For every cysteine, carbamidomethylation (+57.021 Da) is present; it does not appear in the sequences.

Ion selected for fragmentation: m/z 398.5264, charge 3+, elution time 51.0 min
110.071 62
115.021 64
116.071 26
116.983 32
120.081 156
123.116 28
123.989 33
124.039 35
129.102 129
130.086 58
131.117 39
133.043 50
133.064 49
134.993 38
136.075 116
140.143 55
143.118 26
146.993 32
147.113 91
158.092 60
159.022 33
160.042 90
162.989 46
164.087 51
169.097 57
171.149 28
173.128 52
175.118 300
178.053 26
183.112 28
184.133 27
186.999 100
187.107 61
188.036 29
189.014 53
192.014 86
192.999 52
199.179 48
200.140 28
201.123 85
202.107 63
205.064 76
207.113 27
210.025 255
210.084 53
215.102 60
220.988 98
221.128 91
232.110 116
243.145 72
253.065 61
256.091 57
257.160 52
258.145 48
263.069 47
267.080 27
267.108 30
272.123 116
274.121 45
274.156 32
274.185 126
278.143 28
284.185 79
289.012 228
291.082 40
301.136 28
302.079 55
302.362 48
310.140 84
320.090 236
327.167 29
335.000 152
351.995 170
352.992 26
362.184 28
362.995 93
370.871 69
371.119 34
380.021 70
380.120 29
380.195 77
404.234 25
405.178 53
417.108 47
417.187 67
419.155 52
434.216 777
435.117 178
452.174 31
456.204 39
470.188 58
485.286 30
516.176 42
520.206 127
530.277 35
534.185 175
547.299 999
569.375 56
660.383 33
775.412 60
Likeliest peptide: VDGM[Oxidation]DILCVR
Chance of being right: 99%
PTMs: oxidation on M4 | Chemical formula: C48H84N14O17S2 | Monoisotopic mass: 1192.5580 Da | Precursor error: -0.6 ppm | Intensity explained: 42% | Cleavages seen: 8 of 9 | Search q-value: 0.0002 | Order taken from the database: V1-D2
Peak annotations:
175.118 → y1
274.185 → y2
434.216 → y3
547.299 → y4
274.156 → y4^2
660.383 → y5
775.412 → y6
215.102 → b2
272.123 → b3
419.155 → b4
534.185 → b5
158.092 → y1-NH3
257.160 → y2-NH3
417.187 → y3-NH3
530.277 → y4-NH3
470.188 → b5-CH4SO
516.176 → b5-H2O
187.107 → a2
320.090 → int. DGM[Oxidation]
435.117 → int. DGM[Oxidation]D
133.043 → imm. C(cam)

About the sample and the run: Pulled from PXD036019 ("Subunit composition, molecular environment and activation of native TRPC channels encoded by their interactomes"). The study's record names Mus musculus and Rattus norvegicus. Sample details: material: brain plasma membrane-enriched fraction; genotype: TRPC1 knockout; treatment: affinity purification with anti-TRPC1 antibodies (1A+1B); extract: solubilised in ComplexioLyte CL-91. Cleaved with trypsin.